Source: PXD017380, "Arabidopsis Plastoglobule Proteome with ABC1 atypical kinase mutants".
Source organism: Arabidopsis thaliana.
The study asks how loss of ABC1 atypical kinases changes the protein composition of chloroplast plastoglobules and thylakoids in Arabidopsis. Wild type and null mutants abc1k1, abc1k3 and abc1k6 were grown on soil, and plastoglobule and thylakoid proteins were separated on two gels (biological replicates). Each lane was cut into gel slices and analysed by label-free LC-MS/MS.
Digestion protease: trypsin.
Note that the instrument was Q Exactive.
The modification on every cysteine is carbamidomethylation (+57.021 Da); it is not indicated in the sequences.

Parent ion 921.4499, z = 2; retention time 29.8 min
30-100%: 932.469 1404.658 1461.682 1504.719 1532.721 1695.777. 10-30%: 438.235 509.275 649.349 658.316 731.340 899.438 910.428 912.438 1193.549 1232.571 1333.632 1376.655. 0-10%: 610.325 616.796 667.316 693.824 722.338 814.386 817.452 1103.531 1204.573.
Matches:
  TLMFRPADGNETAGAYK: 99%
Modified residues: none
Error: +4.1 ppm
Intensity explained: 93%
Measured neutral mass: 1840.885 Da
Peptide ends: one end was not made by the enzyme
Residues whose order the peaks leave open: T1-L2, M3-R5, P6-A7, G9-N10
Fragment annotation: 438.24 is y4, 509.28 is y5, 610.33 is y6, 616.80 is b11^2, 649.35 is b5, 658.32 is b12-18^2, 667.32 is b12^2, 693.82 is b13-18^2, 722.34 is y7-17, 731.34 is b14^2, 814.39 is y15^2, 817.45 is b7, 910.43 is y9, 912.44 is precursor-18^2, 932.47 is b8, 1103.53 is b10, 1193.55 is y12, 1232.57 is b11, 1333.63 is b12, 1404.66 is b13, 1461.68 is b14, 1504.72 is a15, 1532.72 is b15, 1695.78 is b16